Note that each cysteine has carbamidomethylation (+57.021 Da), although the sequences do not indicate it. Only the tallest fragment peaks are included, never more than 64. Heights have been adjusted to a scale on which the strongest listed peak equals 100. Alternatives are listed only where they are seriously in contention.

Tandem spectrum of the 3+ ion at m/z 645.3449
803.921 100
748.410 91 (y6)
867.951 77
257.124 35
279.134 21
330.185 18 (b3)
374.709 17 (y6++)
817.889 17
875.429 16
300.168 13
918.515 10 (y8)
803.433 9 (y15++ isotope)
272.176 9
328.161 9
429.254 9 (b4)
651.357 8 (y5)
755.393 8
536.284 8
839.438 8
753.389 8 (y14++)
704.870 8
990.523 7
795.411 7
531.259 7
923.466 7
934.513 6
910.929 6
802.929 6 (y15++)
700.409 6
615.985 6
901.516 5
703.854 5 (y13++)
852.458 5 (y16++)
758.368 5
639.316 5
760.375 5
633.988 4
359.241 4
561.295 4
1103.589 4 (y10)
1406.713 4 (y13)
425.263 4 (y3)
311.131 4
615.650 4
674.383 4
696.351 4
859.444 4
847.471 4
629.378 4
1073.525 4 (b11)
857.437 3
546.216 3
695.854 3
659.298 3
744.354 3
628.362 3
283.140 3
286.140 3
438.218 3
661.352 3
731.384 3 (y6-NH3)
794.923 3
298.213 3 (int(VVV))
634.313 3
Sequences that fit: {"VMVVVSDTGQGIPPEHLR": 0.99}
Modifications: none
Calculated mass: 1933.0091 Da
Precursor error: +1.9 ppm
Share of listed intensity explained: 30%
Protein: histidine kinase (BHS09_03080, A0AAE6FW30)
Position in protein: 642-659

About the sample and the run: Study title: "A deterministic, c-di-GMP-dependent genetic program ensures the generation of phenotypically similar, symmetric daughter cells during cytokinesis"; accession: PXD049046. The sample originates from Myxococcus xanthus. Cells with biotin 100 µM and cephalexin 35 µg/ml for 4 h; RIPA lysis, streptavidin bead enrichment, on-bead trypsin digest, C18 desalting; nanoLC C18 40 min gradient, Orbitrap Exploris 480, data-dependent acquisition. Conditions of this sample: material: cells; treatment: biotin 100 µM and cephalexin 35 µg/ml; time: 4 h; medium: 1% CTT liquid medium; extract: streptavidin enrichment of biotinylated proteins, on-bead tryptic digest. The peptides result from digestion with trypsin. Run on Orbitrap Exploris 480, fragmented with HCD.